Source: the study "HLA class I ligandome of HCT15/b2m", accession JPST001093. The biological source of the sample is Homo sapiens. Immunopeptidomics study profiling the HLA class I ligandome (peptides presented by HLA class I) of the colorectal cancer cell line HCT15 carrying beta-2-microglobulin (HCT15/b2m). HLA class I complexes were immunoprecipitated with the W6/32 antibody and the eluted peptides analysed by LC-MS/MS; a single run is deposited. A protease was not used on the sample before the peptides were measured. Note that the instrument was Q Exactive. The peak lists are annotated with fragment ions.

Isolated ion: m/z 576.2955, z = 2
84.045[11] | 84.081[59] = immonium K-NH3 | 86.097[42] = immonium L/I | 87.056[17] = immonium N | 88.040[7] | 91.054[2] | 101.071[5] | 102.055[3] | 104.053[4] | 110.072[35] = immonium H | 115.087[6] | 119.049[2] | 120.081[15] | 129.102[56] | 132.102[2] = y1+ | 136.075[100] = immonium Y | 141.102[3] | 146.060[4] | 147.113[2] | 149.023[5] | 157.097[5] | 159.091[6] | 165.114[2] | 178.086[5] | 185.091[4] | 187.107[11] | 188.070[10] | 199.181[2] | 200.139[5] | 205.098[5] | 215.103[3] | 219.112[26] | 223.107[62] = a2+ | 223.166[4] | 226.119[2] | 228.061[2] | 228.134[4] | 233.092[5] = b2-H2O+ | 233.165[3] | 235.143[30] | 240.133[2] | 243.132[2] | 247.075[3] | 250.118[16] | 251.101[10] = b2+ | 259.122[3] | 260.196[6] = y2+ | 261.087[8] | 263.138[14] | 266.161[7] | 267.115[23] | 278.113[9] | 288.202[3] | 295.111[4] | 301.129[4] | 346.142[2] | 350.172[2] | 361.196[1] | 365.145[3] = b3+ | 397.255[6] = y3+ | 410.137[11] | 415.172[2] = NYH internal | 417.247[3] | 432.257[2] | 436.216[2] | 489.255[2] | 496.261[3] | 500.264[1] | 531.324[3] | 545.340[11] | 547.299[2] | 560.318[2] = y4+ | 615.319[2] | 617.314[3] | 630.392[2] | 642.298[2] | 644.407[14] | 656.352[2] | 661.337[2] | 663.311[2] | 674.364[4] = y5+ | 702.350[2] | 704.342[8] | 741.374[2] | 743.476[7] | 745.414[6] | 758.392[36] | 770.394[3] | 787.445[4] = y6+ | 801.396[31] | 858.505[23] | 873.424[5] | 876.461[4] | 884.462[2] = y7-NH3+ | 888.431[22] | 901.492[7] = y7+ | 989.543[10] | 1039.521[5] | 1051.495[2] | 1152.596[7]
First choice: SYNLNYHKL
Assignment confidence: 99%
Not ruled out: -
Modified residues: none | Theoretical neutral mass: 1150.5771 Da | Share of listed intensity explained: 38% | Bond coverage: 7 of 8 | From protein: Mitofusin-1 (MFN1, Q8IWA4) | Position in protein: 504-512 | Residues the ladder does not order: S1-Y2